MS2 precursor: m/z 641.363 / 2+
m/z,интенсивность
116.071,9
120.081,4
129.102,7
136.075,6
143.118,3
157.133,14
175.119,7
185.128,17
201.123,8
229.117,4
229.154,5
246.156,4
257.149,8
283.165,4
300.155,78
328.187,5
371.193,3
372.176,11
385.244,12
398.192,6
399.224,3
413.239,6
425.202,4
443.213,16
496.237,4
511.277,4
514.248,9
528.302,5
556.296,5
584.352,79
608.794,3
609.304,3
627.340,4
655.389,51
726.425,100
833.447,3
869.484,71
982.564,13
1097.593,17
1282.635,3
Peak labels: 726.425 -> y(8), 584.352 -> y(6), 300.155 -> b(3), 869.484 -> y(9), 655.389 -> y(7), 185.128 -> b(2), 1097.593 -> y(11), 443.213 -> int(ADLE[+14.0157]), 157.133 -> a(2), 982.564 -> y(10), 385.244 -> a(4), 372.176 -> int(DLE[+14.0157]), 257.149 -> int(LE[+14.0157]), 201.123 -> int(DL-CO), 175.119 -> y(1), 413.239 -> b(4), 556.296 -> b(5), 229.154 -> int(LE[+14.0157]-CO), 328.187 -> int(LE[+14.0157]A), 528.302 -> a(5), 627.340 -> b(6), 246.156 -> y(2), 229.117 -> int(DL), 399.224 -> int(LE[+14.0157]AA)
Peptide: LADLE[+14.0157]AAPAAVAR
Probability correct: 0.90
Modified residues: methylation on E5
Molecular formula: C56H96N16O18
Theoretical neutral mass: 1280.7089 Da
Matched intensity: 88%
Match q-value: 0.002
Measured neutral mass: 1280.711 Da
Residues the ladder does not order: L1-A2, P8-V11

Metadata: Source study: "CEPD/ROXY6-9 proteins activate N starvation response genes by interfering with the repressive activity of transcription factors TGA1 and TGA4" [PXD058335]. Source organism: Arabidopsis thaliana. Digestion: trypsin. Data were collected on Q Exactive HF. The peak lists were processed by MaxQuant, which moves fragments of known charge to their 1+ m/z.